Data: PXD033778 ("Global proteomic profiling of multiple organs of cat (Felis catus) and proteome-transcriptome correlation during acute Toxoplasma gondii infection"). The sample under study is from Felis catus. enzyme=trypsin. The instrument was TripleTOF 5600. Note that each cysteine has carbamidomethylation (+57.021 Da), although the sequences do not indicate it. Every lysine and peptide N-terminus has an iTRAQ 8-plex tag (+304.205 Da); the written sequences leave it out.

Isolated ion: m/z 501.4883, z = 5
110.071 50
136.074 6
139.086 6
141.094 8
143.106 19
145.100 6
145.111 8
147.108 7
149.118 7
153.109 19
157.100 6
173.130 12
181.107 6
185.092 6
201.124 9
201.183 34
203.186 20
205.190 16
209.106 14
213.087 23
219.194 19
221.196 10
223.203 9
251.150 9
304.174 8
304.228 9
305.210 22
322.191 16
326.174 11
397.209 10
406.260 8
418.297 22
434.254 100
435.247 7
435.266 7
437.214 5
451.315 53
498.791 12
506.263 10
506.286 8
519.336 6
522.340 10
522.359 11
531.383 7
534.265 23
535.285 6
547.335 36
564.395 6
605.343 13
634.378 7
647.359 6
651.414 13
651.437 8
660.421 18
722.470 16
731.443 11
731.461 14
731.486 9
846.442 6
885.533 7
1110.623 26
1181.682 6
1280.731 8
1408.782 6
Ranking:
1. ILEAHQNVAQMSLIEAK (confident, 99%)
Modifications: only the fixed ones
Formula: C96[13C]14H187N29[15N]2O32S
Calculated mass: 2502.4090 Da
Mass error: -1.5 ppm
Taxon: Felis catus
Explained peaks: 110.071 [immonium H], 418.297 [b1], 451.315 [y1], 498.791 [b6++], 522.359 [y2], 531.383 [b2], 605.343 [b8++], 634.378 [y3-NH3], 660.421 [b3], 731.461 [b4], 1110.623 [b7], 1280.731 [b9], 1408.782 [b10]